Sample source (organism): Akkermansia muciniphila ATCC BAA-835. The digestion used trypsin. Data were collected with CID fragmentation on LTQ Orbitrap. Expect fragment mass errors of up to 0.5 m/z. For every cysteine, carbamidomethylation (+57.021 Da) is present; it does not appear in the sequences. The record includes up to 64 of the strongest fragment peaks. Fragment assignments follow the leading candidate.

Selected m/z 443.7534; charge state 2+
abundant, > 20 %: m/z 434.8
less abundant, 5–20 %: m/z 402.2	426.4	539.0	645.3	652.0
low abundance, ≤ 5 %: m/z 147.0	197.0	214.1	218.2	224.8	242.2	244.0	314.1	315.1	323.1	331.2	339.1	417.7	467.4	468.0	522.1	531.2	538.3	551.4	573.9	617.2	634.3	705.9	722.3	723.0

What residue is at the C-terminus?
Lysine (K).

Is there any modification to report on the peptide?
None to report.

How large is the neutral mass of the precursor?
The m/z less the proton mass (1.00728), all multiplied by 2, is 885.492 Da.

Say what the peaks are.
- y1 +K, 147.0
- y2 +A, 218.2
- y3 +L, 331.2
- y4 +A, 402.2
- y6 +NE, 645.3
- y6^2+, 323.1
- b3-17, 339.1
- b4-17, 468.0
- parent-18^2+, 434.8

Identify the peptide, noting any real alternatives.
1. QINEALAK | firm

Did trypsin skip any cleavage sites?
Missed cleavages: none.

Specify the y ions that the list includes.
y1, y2, y3, y4 and y6.